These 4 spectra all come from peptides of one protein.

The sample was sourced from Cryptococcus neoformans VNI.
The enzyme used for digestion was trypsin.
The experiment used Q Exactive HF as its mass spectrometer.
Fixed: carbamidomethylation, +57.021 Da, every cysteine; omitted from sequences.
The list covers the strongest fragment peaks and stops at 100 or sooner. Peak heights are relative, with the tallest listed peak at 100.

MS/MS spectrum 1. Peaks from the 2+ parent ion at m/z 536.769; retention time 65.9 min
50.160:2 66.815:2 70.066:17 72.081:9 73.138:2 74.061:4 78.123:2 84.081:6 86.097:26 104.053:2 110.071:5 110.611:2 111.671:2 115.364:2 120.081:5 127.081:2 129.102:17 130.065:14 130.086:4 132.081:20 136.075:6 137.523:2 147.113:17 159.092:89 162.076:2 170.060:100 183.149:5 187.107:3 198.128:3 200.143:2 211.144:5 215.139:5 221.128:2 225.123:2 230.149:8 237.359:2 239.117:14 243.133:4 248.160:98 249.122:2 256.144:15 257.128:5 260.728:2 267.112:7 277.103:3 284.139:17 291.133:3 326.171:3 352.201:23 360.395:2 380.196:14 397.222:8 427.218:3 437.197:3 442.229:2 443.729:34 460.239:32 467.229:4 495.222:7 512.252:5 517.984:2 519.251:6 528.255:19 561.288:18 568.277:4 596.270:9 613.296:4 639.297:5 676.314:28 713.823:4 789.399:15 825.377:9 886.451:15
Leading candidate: WPLDTPDTK (secure)
Fragment annotation: [(70.066, "Imm-P"), (74.061, "Imm-T"), (84.081, "Imm-K-NH3"), (86.097, "Imm-L/I"), (129.102, "y1-H2O"), (130.086, "y1-NH3"), (147.113, "y1"), (159.092, "Imm-W"), (183.149, "internal PL-CO"), (211.144, "internal PL"), (230.149, "y2-H2O"), (248.160, "y2"), (256.144, "a2"), (284.139, "b2"), (326.171, "internal PLD"), (397.222, "b3"), (427.218, "internal PLDT"), (442.229, "y4-H2O"), (443.729, "y8^2"), (460.239, "y4"), (512.252, "b4"), (528.255, "parent-NH3^2"), (561.288, "y5"), (613.296, "b5"), (639.297, "internal PLDTPD"), (676.314, "y6"), (789.399, "y7"), (825.377, "b7"), (886.451, "y8")]

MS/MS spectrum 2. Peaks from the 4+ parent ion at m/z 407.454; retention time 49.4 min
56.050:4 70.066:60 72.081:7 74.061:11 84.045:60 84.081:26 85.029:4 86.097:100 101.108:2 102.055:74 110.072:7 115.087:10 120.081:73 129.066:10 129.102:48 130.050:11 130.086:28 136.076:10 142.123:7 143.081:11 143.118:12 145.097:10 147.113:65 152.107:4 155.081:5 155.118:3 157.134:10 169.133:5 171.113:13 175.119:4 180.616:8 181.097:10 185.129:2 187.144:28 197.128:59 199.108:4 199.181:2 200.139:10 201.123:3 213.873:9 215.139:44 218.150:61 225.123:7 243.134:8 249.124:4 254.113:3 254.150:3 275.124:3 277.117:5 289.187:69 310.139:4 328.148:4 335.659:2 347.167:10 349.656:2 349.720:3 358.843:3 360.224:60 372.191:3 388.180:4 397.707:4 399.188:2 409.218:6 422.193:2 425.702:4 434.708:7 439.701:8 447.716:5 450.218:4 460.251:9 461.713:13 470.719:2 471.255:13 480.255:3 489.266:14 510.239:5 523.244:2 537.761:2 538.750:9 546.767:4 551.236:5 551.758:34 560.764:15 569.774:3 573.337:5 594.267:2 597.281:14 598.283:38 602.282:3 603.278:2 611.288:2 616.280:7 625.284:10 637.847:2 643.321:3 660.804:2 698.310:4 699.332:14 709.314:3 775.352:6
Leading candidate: EIFEHHFPTEAAAK (secure)
Fragment annotation: [(70.066, "Imm-P"), (74.061, "y1^2"), (84.045, "Imm-E-H2O"), (84.081, "Imm-K-NH3"), (86.097, "Imm-L/I"), (101.108, "Imm-K"), (102.055, "a1"), (110.072, "Imm-H"), (115.087, "internal AA-CO"), (120.081, "Imm-F"), (129.102, "y1-H2O"), (130.086, "y1-NH3"), (143.081, "internal AA"), (145.097, "y3^2"), (147.113, "y1"), (171.113, "internal PT-CO"), (180.616, "y4^2"), (181.097, "internal PT-H2O"), (199.108, "internal PT"), (200.139, "y2-H2O"), (201.123, "y2-NH3"), (215.139, "a2"), (218.150, "y2"), (225.123, "b2-H2O"), (243.134, "b2"), (249.124, "internal FE-CO"), (275.124, "internal HH"), (277.117, "internal FE"), (289.187, "y3"), (310.139, "internal PTE-H2O"), (328.148, "internal PTE"), (360.224, "y4"), (372.191, "b3-H2O"), (388.180, "b6-H2O^2"), (399.188, "internal PTEA"), (422.193, "internal HHF"), (461.713, "b7-H2O^2"), (470.719, "b7^2"), (471.255, "y5-H2O"), (489.266, "y5"), (510.239, "b8-H2O^2"), (551.236, "internal FEHH"), (560.764, "b9-H2O^2"), (569.774, "b9^2"), (625.284, "b10-H2O^2"), (660.804, "b11-H2O^2"), (775.352, "b6-H2O")]

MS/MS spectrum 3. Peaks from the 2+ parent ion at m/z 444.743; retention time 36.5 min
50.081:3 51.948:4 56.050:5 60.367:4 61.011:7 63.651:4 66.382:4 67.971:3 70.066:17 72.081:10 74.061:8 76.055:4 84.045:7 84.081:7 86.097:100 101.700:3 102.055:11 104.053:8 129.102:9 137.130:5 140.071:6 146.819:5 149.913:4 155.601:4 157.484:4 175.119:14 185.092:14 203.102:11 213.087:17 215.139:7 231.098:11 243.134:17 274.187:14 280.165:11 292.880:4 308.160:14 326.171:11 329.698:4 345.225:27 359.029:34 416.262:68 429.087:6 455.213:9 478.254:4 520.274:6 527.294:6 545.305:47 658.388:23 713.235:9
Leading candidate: ETLEAAVR (secure)
Fragment annotation: [(72.081, "Imm-V"), (74.061, "Imm-T"), (84.045, "Imm-E-H2O"), (86.097, "Imm-L/I"), (102.055, "a1"), (175.119, "y1"), (203.102, "a2"), (213.087, "b2-H2O"), (215.139, "internal TL"), (231.098, "b2"), (243.134, "internal LE"), (274.187, "y2"), (326.171, "b3-H2O"), (329.698, "y6^2"), (345.225, "y3"), (416.262, "y4"), (455.213, "b4-H2O"), (527.294, "y5-H2O"), (545.305, "y5"), (658.388, "y6")]

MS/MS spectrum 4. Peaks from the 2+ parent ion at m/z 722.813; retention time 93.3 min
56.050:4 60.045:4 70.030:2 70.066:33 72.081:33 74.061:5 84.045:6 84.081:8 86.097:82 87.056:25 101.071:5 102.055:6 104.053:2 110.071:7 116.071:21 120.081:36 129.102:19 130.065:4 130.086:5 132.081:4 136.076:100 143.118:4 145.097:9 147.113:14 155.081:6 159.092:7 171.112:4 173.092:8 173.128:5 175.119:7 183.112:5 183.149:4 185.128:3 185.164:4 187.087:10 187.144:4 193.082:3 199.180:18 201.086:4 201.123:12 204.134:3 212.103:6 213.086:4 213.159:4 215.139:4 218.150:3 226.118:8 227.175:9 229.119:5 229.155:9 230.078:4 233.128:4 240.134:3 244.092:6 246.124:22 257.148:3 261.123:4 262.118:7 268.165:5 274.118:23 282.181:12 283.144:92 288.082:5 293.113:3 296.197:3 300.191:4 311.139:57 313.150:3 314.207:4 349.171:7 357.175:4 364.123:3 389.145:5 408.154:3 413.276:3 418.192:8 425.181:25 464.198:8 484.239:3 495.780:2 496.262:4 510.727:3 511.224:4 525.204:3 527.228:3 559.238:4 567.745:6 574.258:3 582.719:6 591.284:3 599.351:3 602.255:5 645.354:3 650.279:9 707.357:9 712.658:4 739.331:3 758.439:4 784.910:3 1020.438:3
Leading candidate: YFNPSWWDSDK (secure)
Fragment annotation: [(60.045, "Imm-S"), (70.066, "Imm-P"), (84.081, "Imm-K-NH3"), (87.056, "Imm-N"), (120.081, "Imm-F"), (129.102, "y1-H2O"), (130.086, "y1-NH3"), (136.076, "Imm-Y"), (147.113, "y1"), (159.092, "Imm-W"), (212.103, "internal NP"), (246.124, "internal SW-CO"), (262.118, "internal FN"), (274.118, "internal SW"), (283.144, "a2"), (311.139, "b2"), (349.171, "y3"), (389.145, "internal WDS"), (408.154, "b3-NH3"), (425.181, "b3"), (464.198, "y4"), (510.727, "y8^2"), (559.238, "y9-NH3^2"), (567.745, "y9^2"), (650.279, "y5"), (1020.438, "y8")]

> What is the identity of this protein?
asparagine synthase (glutamine-hydrolyzing) (CNAG_05425, J9VX68).

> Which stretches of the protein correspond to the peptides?
YFNPSWWDSDK (196-206), ETLEAAVR (221-228), WPLDTPDTK (528-536), EIFEHHFPTEAAAK (543-556).

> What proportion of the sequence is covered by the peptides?
Of the 592 residues in the protein, the peptides cover 42, or 7%.